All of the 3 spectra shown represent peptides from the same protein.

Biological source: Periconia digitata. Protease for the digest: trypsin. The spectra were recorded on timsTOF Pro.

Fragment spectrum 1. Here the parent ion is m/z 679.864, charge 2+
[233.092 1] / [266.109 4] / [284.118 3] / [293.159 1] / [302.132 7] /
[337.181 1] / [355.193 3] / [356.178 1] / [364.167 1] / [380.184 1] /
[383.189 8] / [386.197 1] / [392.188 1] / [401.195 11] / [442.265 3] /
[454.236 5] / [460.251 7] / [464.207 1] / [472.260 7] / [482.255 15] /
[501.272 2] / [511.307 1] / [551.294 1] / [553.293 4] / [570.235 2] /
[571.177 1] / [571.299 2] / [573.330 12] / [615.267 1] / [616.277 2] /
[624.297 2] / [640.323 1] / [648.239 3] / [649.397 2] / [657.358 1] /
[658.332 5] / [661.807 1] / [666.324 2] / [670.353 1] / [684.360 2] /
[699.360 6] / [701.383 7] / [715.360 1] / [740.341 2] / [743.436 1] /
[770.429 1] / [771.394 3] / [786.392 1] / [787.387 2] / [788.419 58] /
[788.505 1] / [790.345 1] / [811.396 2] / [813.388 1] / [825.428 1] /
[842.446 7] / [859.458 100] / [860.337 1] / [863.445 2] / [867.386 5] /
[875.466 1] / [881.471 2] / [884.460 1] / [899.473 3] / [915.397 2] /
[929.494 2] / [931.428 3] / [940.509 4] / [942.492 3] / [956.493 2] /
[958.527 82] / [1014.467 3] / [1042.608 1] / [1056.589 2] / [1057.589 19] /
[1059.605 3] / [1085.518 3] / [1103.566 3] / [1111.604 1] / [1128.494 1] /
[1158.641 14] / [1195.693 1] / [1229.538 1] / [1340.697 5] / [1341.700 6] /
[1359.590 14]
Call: EATVVASQLGQGAK
Match confidence: 99%
Explained peaks: {"284.118": "b3-18", "302.132": "b3", "383.189": "b4-18", "386.197": "y4-17", "401.195": "b4", "460.251": "y5", "482.255": "b5-18", "553.293": "b6-18", "571.299": "b6", "573.330": "y6", "640.323": "b7-18", "658.332": "b7", "684.360": "y7-17", "701.383": "y7", "771.394": "y8-17", "786.392": "b8", "788.419": "y8", "842.446": "y9-17", "859.458": "y9", "881.471": "b9-18", "899.473": "b9", "940.509": "y10-18", "956.493": "b10", "958.527": "y10", "1057.589": "y11", "1158.641": "y12"}

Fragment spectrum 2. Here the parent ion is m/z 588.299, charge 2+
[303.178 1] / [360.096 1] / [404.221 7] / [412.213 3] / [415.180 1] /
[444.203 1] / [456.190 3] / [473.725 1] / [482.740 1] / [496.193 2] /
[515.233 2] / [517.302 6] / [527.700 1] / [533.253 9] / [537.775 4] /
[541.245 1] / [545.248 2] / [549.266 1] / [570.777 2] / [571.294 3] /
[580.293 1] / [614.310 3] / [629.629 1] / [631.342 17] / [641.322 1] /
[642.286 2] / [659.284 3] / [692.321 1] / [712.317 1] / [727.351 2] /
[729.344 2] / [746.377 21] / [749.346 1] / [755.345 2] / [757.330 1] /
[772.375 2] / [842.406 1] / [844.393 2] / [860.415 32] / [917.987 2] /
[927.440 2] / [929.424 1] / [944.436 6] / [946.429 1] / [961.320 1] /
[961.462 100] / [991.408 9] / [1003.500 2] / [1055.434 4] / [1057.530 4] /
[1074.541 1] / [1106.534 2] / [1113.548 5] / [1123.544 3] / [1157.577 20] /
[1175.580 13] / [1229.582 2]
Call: TLTNDNLTGAR
Match confidence: 99%
Explained peaks: {"303.178": "y3", "404.221": "y4", "412.213": "b4-18", "444.203": "internal-LTND", "517.302": "y5", "537.775": "y10^2+", "545.248": "b5", "614.310": "y6-17", "631.342": "y6", "659.284": "b6", "729.344": "y7-17", "746.377": "y7", "755.345": "b7-17", "772.375": "b7", "842.406": "y8-18", "860.415": "y8", "944.436": "y9-17", "961.462": "y9", "1057.530": "y10-17", "1074.541": "y10"}

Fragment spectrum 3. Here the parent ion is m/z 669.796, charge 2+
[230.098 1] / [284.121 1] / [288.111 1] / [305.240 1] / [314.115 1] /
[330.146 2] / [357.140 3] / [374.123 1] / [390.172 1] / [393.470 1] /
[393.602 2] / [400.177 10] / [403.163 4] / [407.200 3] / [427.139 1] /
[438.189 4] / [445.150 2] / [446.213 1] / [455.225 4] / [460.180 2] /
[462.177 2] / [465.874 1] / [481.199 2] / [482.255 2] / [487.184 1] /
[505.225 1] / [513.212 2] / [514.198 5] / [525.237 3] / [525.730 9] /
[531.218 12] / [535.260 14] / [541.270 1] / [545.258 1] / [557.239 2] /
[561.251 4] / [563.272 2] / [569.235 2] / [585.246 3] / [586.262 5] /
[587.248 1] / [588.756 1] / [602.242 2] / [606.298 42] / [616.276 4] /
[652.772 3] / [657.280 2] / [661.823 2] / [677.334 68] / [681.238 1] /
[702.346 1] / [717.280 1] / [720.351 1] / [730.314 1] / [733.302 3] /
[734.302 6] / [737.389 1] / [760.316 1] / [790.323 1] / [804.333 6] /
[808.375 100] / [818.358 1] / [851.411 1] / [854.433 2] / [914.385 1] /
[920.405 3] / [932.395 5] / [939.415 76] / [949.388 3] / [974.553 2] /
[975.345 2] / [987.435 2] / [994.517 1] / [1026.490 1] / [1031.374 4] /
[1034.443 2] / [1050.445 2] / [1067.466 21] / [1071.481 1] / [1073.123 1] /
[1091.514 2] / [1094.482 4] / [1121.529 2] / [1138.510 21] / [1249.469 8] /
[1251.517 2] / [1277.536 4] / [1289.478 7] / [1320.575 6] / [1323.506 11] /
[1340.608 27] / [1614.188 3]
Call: AEAQMMAAQTMR
Match confidence: 99%
Explained peaks: {"390.172": "y3-17", "400.177": "b4", "407.200": "y3", "460.180": "internal-EAQM", "462.177": "internal-AQMM", "513.212": "b5-18", "514.198": "b5-17", "525.237": "y9-18^2+", "525.730": "y9-17^2+", "531.218": "b5", "535.260": "y4", "561.251": "y10-17^2+", "606.298": "y5", "677.334": "y6", "733.302": "b7", "804.333": "b8", "808.375": "y7", "914.385": "b9-18", "932.395": "b9", "939.415": "y8", "1050.445": "y9-17", "1067.466": "y9", "1138.510": "y10"}

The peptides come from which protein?
Pyrroline-5-carboxylate reductase (PDIGIT_LOCUS10743, A0A9W4UKG8).

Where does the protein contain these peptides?
TLTNDNLTGAR (63-73), AEAQMMAAQTMR (219-230), EATVVASQLGQGAK (279-292).

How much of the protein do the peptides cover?
37 of its 299 residues (12%).